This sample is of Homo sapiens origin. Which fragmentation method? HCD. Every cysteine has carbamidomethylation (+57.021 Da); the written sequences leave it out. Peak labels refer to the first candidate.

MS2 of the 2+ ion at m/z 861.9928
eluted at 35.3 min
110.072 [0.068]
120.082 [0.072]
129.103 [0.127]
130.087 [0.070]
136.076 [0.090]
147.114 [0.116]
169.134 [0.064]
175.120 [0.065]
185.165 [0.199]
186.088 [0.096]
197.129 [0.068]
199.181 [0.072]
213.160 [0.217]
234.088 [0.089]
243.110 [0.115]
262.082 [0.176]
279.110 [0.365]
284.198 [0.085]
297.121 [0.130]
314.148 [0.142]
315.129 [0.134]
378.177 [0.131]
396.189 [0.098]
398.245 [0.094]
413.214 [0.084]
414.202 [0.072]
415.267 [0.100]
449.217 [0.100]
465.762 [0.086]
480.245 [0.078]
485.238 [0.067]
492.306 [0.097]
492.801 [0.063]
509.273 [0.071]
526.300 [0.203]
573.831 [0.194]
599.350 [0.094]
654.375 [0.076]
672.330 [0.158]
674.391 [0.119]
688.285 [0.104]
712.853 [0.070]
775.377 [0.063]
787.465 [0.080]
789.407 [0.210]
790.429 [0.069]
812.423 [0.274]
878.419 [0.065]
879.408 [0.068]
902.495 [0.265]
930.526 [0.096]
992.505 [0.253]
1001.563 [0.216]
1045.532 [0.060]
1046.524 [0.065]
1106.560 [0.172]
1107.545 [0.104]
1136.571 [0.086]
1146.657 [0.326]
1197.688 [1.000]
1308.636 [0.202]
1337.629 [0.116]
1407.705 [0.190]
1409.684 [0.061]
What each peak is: y1 (147.114), y7 (674.391), y8 (789.407), y9 (902.495), y10 (1001.563), y12 (1197.688), y12++ (599.350), b2 (213.160), b3 (284.198), b4 (398.245), b5 (526.300), y1-H2O (129.103), y1-NH3 (130.087), y13-H2O++ (654.375), b5-NH3 (509.273), a2 (185.165), ANQ internal (314.148)
Likeliest peptide: VIANQPVVIDNGSGVIK
Posterior probability: 99%
Monoisotopic mass: 1721.9676 Da
Precursor error: +2.0 ppm
Bonds covered: 9 of 16
Protein: Alpha-centractin (ACTR1A, P61163)
Species: Homo sapiens
Order not fixed by the main ion series: V1-I2, P6-V7, N11-I16